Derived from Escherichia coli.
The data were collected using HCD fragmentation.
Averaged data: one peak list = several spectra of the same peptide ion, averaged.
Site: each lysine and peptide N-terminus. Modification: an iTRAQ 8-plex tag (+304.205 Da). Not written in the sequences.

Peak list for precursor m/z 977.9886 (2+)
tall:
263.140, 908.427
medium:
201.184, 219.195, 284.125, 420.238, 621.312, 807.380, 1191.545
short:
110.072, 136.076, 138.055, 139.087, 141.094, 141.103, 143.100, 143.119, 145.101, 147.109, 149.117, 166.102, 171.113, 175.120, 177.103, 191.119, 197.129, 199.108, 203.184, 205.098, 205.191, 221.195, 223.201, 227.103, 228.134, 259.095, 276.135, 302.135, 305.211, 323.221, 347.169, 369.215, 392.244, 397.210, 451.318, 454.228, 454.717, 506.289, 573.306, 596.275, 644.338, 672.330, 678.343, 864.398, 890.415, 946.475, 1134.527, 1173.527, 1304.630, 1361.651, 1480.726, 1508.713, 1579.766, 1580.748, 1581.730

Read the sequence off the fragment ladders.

Neutral precursor mass: 1953.963 Da, from m/z 977.9886 at charge 2+.

b ladder as read from the N-terminus, with a proton (1.007) as the base:
b1 392.244: +391.237 = S with the terminal +304.21
b2 506.289: +114.045 = N
b3 621.312: +115.023 = D
b4 678.343: +57.031 = G
b5 807.380: +129.037 = E
b6 908.427: +101.047 = T
b8 1134.527: +226.100 = a gap (could be E + P, in either order)
b9 1191.545: +57.018 = G
b10 1304.630: +113.085 = L/I
b11 1361.651: +57.021 = G
b12 1508.713: +147.062 = F
b13 1579.766: +71.053 = A
Remaining mass between the last b ion and MH+ - H2O: 357.19 = a stretch of undetermined residues

So far the sequence reads SNDGET[226.100 Da]GLGFA[357.19 Da], with masses in place of the unread parts. Leu and Ile weigh the same, so both are written L.

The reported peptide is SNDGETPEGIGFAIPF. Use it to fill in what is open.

PE weighs 226.095, for the gap of 226.100.
IPF weighs 357.205, for the gap of 357.19.
Its calculated mass is 1953.963 Da, and the precursor gives 1953.963.

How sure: 99%
Peak annotations:
143.119  int GI-CO
171.113  int GI
177.103  int GF-CO
199.108  int TP
205.098  int GF
227.103  int PE
228.134  int GIG
263.140  y2
276.135  int GFA
284.125  int PEG
305.211  tag ion
392.244  b1
397.210  int PEGI
454.228  int PEGIG
506.289  b2
621.312  b3
678.343  b4
807.380  b5
890.415  b6-H2O
908.427  b6
1134.527  b8
1173.527  b9-H2O
1191.545  b9
1304.630  b10
1361.651  b11
1480.726  a12
1508.713  b12
1579.766  b13
1580.748  b13+i
1581.730  b13+2i